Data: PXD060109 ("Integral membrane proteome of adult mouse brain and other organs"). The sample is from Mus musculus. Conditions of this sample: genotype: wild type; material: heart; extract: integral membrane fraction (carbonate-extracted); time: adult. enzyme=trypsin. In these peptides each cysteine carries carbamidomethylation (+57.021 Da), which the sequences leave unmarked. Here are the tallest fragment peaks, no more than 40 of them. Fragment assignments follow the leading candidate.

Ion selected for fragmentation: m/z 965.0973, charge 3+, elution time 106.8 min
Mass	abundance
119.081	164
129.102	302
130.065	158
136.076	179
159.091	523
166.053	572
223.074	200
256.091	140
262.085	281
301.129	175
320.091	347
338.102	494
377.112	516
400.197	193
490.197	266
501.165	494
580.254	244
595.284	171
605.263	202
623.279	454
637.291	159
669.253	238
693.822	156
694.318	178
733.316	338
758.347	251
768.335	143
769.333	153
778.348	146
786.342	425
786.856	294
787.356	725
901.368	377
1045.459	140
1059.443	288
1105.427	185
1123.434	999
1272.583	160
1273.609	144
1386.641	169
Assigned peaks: [(166.053, "y_1+ +M[Oxidation]"), (223.074, "y_2+ +G"), (338.102, "y_3+ +N[Deamidated]"), (501.165, "y_4+ +Y"), (669.253, "y_6+ +PA"), (1123.434, "y_12+"), (262.085, "b_2+ +TC"), (377.112, "b_3+ +D"), (490.197, "b_4+ +I"), (733.316, "b_6+ +KD"), (1045.459, "b_9+ +PSQ"), (580.254, "b_10++ +N"), (1272.583, "b_11+ +I"), (1386.641, "b_12+ +N"), (693.822, "b_12++"), (786.856, "b_13++ +W"), (320.091, "y_3-H2O+"), (1059.443, "y_12-CH4SO+"), (1105.427, "y_12-H2O+"), (778.348, "b_13-NH3++"), (301.129, "int(NW)"), (400.197, "int(NWV)"), (136.076, "imm Y"), (159.091, "imm W"), (694.318, "b_12++ isotope")]
Assignment: TCDIKDPSQNINWVVPEGGGGPAYN[Deamidated]GM[Oxidation] (very high, 99%)
Formula: C123H185N33O44S2 | Calculated monoisotopic mass: 2892.2695 Da | Share of listed intensity explained: 66% | Bond coverage: 15 of 26 | Source protein: Electron transfer flavoprotein-ubiquinone oxidoreductase, mitochondrial (Etfdh, Q921G7) | Residues: 590-616 | Taxon: Mus musculus | Observed mass: 2892.270 Da